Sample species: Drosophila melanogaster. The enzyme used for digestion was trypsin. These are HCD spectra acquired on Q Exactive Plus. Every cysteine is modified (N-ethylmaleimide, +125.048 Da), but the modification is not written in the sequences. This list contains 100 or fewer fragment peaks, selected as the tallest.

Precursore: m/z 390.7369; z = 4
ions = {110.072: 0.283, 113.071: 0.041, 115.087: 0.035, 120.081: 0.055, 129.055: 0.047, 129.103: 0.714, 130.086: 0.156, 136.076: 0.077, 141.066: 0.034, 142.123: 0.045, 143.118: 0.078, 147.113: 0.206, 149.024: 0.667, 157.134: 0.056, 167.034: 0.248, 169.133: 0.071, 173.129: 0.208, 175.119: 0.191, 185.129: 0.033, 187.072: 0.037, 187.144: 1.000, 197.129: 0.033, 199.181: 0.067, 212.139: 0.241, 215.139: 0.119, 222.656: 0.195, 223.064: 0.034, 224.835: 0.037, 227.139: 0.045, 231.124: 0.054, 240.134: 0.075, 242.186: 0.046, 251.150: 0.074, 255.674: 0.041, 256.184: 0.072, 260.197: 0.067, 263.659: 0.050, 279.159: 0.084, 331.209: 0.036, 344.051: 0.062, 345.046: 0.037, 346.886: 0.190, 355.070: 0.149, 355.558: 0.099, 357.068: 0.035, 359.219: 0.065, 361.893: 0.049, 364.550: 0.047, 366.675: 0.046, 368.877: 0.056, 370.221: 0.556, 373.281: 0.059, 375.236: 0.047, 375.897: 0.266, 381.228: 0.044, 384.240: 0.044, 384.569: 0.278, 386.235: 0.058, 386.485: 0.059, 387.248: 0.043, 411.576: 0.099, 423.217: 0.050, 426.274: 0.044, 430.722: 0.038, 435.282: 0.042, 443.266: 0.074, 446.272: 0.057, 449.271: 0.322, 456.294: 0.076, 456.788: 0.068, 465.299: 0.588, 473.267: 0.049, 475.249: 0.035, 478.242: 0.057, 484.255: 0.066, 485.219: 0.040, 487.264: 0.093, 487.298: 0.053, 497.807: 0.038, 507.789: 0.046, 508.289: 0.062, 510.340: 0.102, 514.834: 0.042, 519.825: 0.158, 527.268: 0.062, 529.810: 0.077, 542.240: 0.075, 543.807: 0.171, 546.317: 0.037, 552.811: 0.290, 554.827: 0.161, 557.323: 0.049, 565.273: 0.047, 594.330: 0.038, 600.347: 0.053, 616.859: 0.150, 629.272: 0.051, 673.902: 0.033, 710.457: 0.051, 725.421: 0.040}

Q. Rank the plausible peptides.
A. TIIKHEQTVHLLK
Confidence in the match: 99%
Lower-ranked matches: nothing close

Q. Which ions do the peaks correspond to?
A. immonium H (110.072); y1-H2O+ (129.103); y1-NH3+ (130.086); y1+ (147.113); y3++ (187.144); b2-H2O+ (197.129); b2+ (215.139); y2-H2O+ (242.186); y4++ (255.674); y2+ (260.197); y9+++ (368.877); y3+ (373.281); p-H2O++++ (386.235); p-H2O++++ iso1 (386.485); y10+++ (411.576); y11+++ (449.271); int(IKHE) (508.289); y4+ (510.340); y9-H2O++ (543.807); y9++ (552.811); b10++ (594.330); y10++ (616.859); y6+ (710.457)

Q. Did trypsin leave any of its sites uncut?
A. 1: after K4.

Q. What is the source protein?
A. Nucleoprotein TPR (Mgtor, A1Z8P9), residues 750 to 762 (other genes whose proteins hold it: 1).